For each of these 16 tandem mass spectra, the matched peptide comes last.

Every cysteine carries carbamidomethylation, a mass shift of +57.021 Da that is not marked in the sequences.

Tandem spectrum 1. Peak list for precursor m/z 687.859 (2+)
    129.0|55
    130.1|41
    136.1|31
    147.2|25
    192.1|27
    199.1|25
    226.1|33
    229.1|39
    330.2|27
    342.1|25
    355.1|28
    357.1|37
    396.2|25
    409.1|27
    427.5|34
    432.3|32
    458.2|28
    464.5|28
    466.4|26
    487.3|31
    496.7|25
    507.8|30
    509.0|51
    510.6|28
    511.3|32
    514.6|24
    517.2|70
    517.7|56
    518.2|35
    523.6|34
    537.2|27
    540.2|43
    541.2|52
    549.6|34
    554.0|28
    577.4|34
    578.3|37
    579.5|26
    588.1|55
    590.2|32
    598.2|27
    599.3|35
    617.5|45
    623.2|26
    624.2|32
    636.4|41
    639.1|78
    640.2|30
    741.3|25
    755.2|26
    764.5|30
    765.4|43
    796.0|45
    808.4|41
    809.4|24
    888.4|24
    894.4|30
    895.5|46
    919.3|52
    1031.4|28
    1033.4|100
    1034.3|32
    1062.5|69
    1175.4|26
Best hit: LDLPQETTTTQK - high
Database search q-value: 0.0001 | From protein: Uncharacterized protein (Tery_3392, Q10Z31)
Peak assignments:
147.2  y1
578.3  y5
808.4  y7
1033.4  y9
517.2  y9++
229.1  b2
342.1  b3
129.0  y1-H2O
809.4  y7 isotope
1034.3  y9 isotope

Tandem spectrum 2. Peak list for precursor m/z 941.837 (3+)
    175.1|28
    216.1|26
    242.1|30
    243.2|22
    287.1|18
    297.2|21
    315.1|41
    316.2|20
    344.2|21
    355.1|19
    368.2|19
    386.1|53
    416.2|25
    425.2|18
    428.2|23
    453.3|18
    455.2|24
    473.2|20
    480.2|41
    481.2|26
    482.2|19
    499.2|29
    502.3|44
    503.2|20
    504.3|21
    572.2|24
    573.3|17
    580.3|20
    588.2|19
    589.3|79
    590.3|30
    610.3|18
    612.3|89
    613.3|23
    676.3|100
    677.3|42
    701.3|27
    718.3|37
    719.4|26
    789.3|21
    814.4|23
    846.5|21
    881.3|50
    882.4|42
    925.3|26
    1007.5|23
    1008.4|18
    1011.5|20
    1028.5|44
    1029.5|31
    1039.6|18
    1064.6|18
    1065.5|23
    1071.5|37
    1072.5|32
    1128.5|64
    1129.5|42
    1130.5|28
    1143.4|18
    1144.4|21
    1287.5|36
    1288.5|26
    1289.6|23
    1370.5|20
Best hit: NTVAIVTDGSAVLGLGNLGPGGALPVM[Oxidation]EGK - high
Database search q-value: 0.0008 | From protein: Malate dehydrogenase (Oxaloacetate decarboxylating) (Tery_3983, Q10XL6)
Peak assignments:
480.2  y4
676.3  y6
789.3  y7
1071.5  y11
216.1  b2
315.1  b3
386.1  b4
499.2  b5
814.4  b8
297.2  b3-H2O
368.2  b4-H2O
580.3  b6-H2O
1011.5  b11-H2O
1065.5  b24-H2O++
287.1  a3
1128.5  y12 or b12
677.3  y6 isotope
1072.5  y11 isotope

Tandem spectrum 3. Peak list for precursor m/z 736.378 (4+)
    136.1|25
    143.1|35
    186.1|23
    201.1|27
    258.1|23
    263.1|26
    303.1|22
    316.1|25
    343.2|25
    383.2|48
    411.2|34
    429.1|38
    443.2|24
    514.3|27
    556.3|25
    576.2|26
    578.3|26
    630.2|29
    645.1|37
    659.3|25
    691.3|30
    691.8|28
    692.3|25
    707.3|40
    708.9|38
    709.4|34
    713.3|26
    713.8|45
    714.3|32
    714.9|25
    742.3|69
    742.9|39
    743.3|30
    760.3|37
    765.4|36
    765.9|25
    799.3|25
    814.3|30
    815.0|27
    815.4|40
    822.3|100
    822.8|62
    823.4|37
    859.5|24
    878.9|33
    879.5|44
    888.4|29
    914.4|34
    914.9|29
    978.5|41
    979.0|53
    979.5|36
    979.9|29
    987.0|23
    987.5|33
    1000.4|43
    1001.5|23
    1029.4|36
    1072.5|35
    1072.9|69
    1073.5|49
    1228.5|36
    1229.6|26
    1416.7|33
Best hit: EEGILSGISTGAALCAAIEVGKRPENDGK - very high
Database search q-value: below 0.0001 | From protein: Cysteine synthase (Tery_1235, Q116I9)
Peak assignments:
659.3  y6
815.4  y7
1000.4  y9
1228.5  y11
742.3  y14++
822.3  y15++
878.9  y16++
914.4  y17++
979.0  y19++
1029.4  y20++
1072.9  y21++
316.1  b3
429.1  b4
799.3  b8
987.5  b10
765.9  b16++
186.1  y2-H2O
514.3  a5
1001.5  y9 isotope
1229.6  y11 isotope

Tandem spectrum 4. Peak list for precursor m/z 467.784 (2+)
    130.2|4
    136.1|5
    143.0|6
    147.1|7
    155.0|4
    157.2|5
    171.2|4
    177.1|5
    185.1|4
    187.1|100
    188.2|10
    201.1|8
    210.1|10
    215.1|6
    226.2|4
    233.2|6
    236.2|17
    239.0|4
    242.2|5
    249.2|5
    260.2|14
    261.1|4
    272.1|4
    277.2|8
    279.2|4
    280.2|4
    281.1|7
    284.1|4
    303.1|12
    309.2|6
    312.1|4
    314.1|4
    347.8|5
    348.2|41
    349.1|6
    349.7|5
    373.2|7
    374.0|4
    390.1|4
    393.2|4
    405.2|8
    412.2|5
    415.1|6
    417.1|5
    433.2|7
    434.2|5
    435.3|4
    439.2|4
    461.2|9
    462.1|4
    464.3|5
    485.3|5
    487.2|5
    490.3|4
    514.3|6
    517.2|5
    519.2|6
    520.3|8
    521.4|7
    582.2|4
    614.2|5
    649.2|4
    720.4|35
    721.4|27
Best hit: TIAEFLLK - very high
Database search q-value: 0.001 | From protein: Glucose-methanol-choline oxidoreductase (Tery_1077, Q116X8)
Peak assignments:
147.1  y1
260.2  y2
373.2  y3
520.3  y4
720.4  y6
215.1  b2
415.1  b4
242.2  y2-H2O
187.1  a2

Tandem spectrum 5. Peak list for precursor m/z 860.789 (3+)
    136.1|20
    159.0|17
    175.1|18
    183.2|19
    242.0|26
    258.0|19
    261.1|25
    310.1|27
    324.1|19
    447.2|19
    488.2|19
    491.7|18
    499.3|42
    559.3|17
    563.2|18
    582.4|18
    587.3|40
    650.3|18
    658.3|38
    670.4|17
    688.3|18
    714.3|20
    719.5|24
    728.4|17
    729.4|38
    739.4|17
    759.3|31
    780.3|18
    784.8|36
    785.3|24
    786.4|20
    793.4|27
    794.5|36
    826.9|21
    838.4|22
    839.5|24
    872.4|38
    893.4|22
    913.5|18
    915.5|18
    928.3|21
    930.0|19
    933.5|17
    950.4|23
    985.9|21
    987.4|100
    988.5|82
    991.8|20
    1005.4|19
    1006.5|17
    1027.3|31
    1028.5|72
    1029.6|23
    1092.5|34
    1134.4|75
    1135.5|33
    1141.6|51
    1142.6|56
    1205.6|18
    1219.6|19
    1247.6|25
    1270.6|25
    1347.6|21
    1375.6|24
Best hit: TRDDVATLDFLQIDAIFM[Oxidation]PVRK - very high
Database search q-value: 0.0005 | From protein: DNA-directed RNA polymerase subunit alpha (rpoA, Q110D1)
Peak assignments:
499.3  y4
793.4  y6
1092.5  y9
1205.6  y10
258.0  b2
488.2  b4
587.3  b5
658.3  b6
759.3  b7
872.4  b8
987.4  b9
1134.4  b10
1247.6  b11
1375.6  b12
688.3  b12++
838.4  b15++
1135.5  b10 isotope

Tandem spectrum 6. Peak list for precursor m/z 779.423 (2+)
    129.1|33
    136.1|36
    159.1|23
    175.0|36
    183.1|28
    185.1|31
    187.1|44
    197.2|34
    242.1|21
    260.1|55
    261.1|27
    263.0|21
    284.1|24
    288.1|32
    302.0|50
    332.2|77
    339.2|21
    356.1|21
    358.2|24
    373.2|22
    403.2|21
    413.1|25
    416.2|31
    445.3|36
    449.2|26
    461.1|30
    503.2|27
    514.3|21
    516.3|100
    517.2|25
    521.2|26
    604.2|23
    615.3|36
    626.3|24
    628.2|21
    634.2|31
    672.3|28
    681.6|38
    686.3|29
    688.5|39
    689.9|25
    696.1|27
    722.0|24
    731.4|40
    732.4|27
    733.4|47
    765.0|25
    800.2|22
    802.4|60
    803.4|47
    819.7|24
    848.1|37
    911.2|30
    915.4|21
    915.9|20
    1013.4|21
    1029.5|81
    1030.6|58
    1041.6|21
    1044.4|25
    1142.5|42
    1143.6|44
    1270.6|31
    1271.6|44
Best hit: TWQINLATQIVDR - very high
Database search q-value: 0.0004 | From protein: Uncharacterized protein (Tery_3039, Q10ZY4)
Peak assignments:
175.0  y1
731.4  y6
802.4  y7
915.4  y8
1029.5  y9
1142.5  y10
1270.6  y11
288.1  b2
416.2  b3
449.2  y8-H2O++
626.3  b5-NH3
260.1  a2
159.1  W immonium
1030.6  y9 isotope

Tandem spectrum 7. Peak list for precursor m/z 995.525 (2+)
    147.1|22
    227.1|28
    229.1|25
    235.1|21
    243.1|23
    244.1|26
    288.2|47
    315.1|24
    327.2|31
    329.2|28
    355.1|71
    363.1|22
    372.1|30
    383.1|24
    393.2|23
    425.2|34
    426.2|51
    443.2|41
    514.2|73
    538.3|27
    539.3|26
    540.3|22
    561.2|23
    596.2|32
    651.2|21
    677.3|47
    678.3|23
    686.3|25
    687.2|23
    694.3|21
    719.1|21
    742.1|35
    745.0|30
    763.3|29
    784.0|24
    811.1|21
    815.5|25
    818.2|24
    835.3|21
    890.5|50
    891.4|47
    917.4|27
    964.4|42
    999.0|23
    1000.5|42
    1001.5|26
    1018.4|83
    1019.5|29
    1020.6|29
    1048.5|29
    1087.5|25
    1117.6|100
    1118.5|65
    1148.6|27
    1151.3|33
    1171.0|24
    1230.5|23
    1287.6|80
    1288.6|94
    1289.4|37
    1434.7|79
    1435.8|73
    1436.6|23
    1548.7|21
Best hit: QDQALFGIVQGGVYPELR - very high
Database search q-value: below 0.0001 | From protein: Queuine tRNA-ribosyltransferase (tgt, Q112A6)
Peak assignments:
288.2  y2
514.2  y4
677.3  y5
890.5  y8
1018.4  y9
1117.6  y10
1230.5  y11
1287.6  y12
1434.7  y13
244.1  b2
372.1  b3
443.2  b4
815.5  y7-H2O
227.1  b2-NH3
355.1  b3-NH3
425.2  b4-H2O
426.2  b4-NH3
538.3  b5-H2O
686.3  b6-NH3
678.3  y5 isotope
1019.5  y9 isotope
1118.5  y10 isotope
1435.8  y13 isotope

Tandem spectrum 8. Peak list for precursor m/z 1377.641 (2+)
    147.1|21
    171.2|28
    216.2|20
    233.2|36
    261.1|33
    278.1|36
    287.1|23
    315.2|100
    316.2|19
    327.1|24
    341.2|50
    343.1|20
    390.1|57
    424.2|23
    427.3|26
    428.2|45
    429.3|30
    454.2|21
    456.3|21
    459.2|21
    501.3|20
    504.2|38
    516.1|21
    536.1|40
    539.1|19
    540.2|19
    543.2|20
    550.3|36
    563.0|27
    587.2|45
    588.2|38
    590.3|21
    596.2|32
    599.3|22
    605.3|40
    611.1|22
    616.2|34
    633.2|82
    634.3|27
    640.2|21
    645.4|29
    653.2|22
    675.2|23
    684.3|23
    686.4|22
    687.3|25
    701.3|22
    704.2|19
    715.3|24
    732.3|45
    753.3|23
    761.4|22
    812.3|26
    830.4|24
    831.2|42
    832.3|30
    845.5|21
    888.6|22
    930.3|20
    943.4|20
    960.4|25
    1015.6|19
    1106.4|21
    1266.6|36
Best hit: NTPYENEVLDEAICFGTNCVLPAK - high
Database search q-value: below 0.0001 | From protein: NAD(P)H-quinone oxidoreductase chain 4 2 (ndhD2, Q10ZG8)
Peak assignments:
147.1  y1
315.2  y3
428.2  y4
687.3  y6
1106.4  y10
1266.6  y11
216.2  b2
605.3  b5
459.2  b4-NH3
587.2  b5-H2O
701.3  b6-H2O
830.4  b7-H2O
831.2  b7-NH3
930.3  b8-NH3

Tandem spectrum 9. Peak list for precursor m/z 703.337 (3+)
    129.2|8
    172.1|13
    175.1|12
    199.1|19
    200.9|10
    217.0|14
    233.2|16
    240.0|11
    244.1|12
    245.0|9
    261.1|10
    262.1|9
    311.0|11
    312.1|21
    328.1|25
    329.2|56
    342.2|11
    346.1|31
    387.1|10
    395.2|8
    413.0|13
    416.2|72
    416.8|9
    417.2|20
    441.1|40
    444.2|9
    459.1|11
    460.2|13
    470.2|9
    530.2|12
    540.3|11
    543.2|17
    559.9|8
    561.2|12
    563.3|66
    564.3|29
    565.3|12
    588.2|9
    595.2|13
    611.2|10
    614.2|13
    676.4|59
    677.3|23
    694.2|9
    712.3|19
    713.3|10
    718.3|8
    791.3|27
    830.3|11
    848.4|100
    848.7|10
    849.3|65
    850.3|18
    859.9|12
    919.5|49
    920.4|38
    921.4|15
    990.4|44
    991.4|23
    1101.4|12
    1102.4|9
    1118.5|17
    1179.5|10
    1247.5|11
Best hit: ESELVATMEQAAGDLFSPGR - very high
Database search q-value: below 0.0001 | From protein: Ycf51-like protein (Tery_3998, Q10XK3)
Peak assignments:
175.1  y1
329.2  y3
416.2  y4
563.3  y5
676.4  y6
791.3  y7
848.4  y8
919.5  y9
460.2  y9++
1247.5  y12
217.0  b2
346.1  b3
459.1  b4
595.2  b11++
199.1  b2-H2O
328.1  b3-H2O
441.1  b4-H2O
540.3  b5-H2O
611.2  b6-H2O
712.3  b7-H2O
559.9  y11++ or b10++
990.4  b9 or y10
1118.5  y11 or b10
564.3  y5 isotope
677.3  y6 isotope
713.3  b7-H2O isotope

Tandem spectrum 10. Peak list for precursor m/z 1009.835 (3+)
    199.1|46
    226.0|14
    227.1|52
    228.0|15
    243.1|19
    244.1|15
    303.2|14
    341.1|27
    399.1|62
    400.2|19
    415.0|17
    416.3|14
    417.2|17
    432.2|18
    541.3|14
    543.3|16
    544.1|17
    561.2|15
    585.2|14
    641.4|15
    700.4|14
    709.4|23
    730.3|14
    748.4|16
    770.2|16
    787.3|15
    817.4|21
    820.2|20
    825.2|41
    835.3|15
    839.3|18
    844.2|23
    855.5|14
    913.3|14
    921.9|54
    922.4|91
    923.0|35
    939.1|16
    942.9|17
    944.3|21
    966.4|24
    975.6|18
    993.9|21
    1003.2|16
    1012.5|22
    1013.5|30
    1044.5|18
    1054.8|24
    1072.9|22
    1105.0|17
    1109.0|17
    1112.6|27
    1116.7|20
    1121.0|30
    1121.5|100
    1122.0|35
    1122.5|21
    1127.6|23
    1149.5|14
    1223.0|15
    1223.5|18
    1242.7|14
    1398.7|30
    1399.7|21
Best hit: LLENDSDPEGDPFSISAIDRPQNGSLLK - high
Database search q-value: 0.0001 | From protein: Hemolysin-type calcium-binding region (Tery_4191, Q10X29)
Peak assignments:
1012.5  y9
1127.6  y10
1398.7  y13
922.4  y17++
1121.5  y21++
227.1  b2
585.2  b5
787.3  b7
1013.5  b9
243.1  y2-NH3
199.1  a2
1399.7  y13 isotope

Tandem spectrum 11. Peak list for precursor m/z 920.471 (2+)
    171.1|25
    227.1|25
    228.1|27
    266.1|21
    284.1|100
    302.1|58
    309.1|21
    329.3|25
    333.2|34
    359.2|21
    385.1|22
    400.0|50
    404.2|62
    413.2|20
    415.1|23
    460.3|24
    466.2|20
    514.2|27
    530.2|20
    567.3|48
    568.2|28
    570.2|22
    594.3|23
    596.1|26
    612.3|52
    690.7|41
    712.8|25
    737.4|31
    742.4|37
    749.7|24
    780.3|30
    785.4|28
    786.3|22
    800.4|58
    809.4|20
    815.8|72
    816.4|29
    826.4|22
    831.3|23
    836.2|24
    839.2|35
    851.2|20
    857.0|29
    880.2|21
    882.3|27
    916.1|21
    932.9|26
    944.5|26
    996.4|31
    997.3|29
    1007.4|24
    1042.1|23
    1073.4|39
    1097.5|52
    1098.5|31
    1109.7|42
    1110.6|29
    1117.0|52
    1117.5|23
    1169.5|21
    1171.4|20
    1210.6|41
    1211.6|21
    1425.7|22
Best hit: STLLNTLTNSEVYAADK - very high
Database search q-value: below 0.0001 | From protein: GTPase HflX (hflX, Q10X14)
Peak assignments:
333.2  y3
404.2  y4
567.3  y5
882.3  y8
996.4  y9
1097.5  y10
1210.6  y11
1425.7  y13
302.1  b3
415.1  b4
171.1  b2-H2O
284.1  b3-H2O
612.3  b6-H2O
826.4  y15++ or b8-H2O
1098.5  y10 isotope
1211.6  y11 isotope

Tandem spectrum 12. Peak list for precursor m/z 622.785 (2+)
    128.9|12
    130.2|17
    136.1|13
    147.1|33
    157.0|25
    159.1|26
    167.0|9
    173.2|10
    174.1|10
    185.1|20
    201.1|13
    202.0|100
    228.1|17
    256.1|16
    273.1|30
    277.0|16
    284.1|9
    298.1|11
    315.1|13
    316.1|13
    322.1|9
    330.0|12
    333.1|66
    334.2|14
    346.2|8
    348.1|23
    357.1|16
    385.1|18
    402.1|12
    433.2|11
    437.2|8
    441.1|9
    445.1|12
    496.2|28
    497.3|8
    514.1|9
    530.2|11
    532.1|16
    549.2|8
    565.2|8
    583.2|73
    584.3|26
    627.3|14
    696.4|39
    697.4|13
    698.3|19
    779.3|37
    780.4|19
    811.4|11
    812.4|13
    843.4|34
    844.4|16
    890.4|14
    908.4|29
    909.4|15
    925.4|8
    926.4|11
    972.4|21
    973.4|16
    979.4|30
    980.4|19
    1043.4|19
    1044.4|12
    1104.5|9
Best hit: SNAEM[Oxidation]ISYWK - very high
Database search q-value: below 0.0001 | From protein: Transketolase, central region (Tery_4645, Q10VV8)
Peak assignments:
147.1  y1
333.1  y2
496.2  y3
583.2  y4
696.4  y5
843.4  y6
972.4  y7
1043.4  y8
202.0  b2
273.1  b3
402.1  b4
549.2  b5
315.1  y2-H2O
316.1  y2-NH3
565.2  y4-H2O
185.1  b2-NH3
256.1  b3-NH3
385.1  b4-NH3
532.1  b5-NH3
174.1  a2
136.1  Y immonium
159.1  W immonium
497.3  y3 isotope
584.3  y4 isotope
697.4  y5 isotope
844.4  y6 isotope
973.4  y7 isotope
1044.4  y8 isotope

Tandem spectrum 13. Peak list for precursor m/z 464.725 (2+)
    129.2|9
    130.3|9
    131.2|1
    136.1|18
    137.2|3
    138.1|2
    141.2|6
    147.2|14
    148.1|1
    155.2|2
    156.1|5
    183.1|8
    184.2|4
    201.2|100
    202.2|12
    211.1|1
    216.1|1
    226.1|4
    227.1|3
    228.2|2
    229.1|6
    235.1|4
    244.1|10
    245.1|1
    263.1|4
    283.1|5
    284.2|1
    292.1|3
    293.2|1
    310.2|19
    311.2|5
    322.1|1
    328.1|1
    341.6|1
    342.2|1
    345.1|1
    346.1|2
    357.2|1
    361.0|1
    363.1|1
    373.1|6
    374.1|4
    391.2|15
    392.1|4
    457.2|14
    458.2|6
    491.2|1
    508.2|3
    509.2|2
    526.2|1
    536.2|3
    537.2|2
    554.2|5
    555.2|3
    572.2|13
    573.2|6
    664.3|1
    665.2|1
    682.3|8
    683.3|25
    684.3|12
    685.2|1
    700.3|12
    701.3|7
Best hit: DLQDFYK - very high
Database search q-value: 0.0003
Peak assignments:
147.2  y1
310.2  y2
457.2  y3
572.2  y4
700.3  y5
229.1  b2
292.1  y2-H2O
554.2  y4-H2O
682.3  y5-H2O
683.3  y5-NH3
201.2  a2
136.1  Y immonium
458.2  y3 isotope
573.2  y4 isotope
684.3  y5-NH3 isotope
701.3  y5 isotope

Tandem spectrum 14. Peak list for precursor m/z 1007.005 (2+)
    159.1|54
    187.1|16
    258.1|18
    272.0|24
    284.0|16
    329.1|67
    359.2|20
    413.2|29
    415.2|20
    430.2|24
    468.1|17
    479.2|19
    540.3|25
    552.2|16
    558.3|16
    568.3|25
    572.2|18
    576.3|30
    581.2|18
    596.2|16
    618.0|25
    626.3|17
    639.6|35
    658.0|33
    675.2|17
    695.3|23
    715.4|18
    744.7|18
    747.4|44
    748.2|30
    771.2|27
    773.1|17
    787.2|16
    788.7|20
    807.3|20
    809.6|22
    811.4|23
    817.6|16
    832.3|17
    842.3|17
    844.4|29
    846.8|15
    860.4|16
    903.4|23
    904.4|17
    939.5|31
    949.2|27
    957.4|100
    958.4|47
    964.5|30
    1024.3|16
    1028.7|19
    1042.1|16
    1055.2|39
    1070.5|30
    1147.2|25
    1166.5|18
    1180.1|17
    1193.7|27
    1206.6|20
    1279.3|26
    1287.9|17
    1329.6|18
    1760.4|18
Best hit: AAWINENGSLPIGNGTAEAK - high
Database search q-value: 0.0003 | From protein: GIY-YIG domain-containing protein (Tery_3565, Q10YM5)
Peak assignments:
576.3  y6
747.4  y8
860.4  y9
957.4  y10
479.2  y10++
1070.5  y11
329.1  b3
558.3  y6-H2O
771.2  a7
159.1  W immonium
958.4  y10 isotope

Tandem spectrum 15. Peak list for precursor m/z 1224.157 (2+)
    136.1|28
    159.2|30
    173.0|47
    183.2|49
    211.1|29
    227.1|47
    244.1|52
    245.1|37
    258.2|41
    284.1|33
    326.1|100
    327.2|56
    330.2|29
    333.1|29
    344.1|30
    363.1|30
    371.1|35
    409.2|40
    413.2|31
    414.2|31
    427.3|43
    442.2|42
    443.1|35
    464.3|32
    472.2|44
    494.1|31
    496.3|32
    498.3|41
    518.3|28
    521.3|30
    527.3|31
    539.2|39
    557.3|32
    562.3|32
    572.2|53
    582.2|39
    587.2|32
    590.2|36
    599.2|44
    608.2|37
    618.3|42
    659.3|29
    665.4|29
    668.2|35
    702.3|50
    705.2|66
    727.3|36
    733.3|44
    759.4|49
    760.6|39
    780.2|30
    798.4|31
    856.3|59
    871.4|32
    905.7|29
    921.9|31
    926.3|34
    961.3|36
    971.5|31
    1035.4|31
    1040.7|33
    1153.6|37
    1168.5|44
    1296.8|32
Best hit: VIPIDTYDYAQELQLLNTLPK - high
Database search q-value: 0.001 | From protein: Transcriptional regulator, GntR family (Tery_2504, Q111W3)
Peak assignments:
244.1  y2
572.2  y5
798.4  y7
926.3  y8
1168.5  y10
1296.8  y11
780.2  y7-H2O
136.1  Y immonium

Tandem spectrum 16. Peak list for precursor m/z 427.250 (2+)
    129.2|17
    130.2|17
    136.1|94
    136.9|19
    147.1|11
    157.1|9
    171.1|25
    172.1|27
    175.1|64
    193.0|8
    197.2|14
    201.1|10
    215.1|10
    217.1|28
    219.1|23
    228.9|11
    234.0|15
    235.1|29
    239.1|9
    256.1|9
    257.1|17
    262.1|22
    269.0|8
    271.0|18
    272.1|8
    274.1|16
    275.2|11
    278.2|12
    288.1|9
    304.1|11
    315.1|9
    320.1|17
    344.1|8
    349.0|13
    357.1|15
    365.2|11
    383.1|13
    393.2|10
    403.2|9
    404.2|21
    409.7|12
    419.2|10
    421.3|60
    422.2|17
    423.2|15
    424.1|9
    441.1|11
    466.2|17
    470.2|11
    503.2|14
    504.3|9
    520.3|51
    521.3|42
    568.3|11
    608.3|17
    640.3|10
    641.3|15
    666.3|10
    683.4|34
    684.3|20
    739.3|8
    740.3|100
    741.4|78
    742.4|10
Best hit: LGYVFVR - very high
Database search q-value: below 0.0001 | From protein: DUF1822 family protein (Tery_0525, Q118U7)
Peak assignments:
175.1  y1
274.1  y2
421.3  y3
520.3  y4
683.4  y5
740.3  y6
171.1  b2
157.1  y1-H2O
256.1  y2-H2O
257.1  y2-NH3
404.2  y3-NH3
666.3  y5-NH3
136.1  Y immonium
422.2  y3 isotope
684.3  y5 isotope

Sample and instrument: Sample origin: Trichodesmium erythraeum IMS101. Conditions of this sample: strain: IMS101. The sample was digested using trypsin. The mass spectrometer used for acquisition was Orbitrap Fusion. Low-resolution MS/MS; allow 0.5 m/z on fragment masses.